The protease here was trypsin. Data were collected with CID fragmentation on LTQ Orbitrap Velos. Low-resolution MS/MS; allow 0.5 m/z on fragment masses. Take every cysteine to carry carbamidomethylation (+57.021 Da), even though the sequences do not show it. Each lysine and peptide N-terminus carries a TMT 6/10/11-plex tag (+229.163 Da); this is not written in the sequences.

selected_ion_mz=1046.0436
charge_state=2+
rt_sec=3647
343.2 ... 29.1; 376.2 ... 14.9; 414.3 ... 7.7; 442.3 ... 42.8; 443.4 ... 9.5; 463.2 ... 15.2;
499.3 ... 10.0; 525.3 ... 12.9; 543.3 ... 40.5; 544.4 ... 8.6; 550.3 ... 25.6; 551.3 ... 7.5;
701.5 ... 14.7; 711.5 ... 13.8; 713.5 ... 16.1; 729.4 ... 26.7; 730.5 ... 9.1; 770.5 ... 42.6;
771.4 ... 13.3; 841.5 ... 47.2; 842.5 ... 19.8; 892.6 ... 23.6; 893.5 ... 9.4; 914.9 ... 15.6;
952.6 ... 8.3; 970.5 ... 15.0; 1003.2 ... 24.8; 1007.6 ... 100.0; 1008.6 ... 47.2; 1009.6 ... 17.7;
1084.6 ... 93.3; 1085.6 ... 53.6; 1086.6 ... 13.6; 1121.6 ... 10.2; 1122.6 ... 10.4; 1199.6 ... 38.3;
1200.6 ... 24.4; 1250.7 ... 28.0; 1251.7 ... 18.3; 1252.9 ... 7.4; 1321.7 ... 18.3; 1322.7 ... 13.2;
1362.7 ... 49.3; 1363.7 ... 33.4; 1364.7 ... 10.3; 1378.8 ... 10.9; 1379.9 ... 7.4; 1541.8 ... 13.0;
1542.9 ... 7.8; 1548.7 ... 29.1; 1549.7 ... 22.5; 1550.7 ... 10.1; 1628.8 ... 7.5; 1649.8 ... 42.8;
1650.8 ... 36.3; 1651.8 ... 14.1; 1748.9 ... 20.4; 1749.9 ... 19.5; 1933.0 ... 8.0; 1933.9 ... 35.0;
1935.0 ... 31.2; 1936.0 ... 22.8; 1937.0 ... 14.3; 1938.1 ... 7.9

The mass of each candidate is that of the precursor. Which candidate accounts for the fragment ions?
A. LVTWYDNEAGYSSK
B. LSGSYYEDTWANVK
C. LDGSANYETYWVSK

Option A: LVTWYDNEAGYSSK. The counts of b and y ions that match are 25 for A, 3 for B and 5 for C.

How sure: 0.99
Identified fragments: b1 343.2, y1 376.2, a2 414.3, b2 442.3, b2 iso1 443.4, y2 463.2, b3-H2O 525.3, b3 543.3, b3 iso1 544.4, y3 550.3, y3 iso1 551.3, a4 701.5, b4-H2O 711.5, y4 713.5, b4 729.4, b4 iso1 730.5, y5 770.5, y5 iso1 771.4, y6 841.5, y6 iso1 842.5, b5 892.6, b5 iso1 893.5, y7-H2O 952.6, y7 970.5, b6 1007.6, b6 iso1 1008.6, y8 1084.6, y8 iso1 1085.6, b7 1121.6, y9 1199.6, y9 iso1 1200.6, b8 1250.7, b8 iso1 1251.7, b9 1321.7, b9 iso1 1322.7, y10 1362.7, y10 iso1 1363.7, b10 1378.8, b10 iso1 1379.9, b11 1541.8, b11 iso1 1542.9, y11 1548.7, y11 iso1 1549.7, b12 1628.8, y12 1649.8, y12 iso1 1650.8, y13 1748.9, y13 iso1 1749.9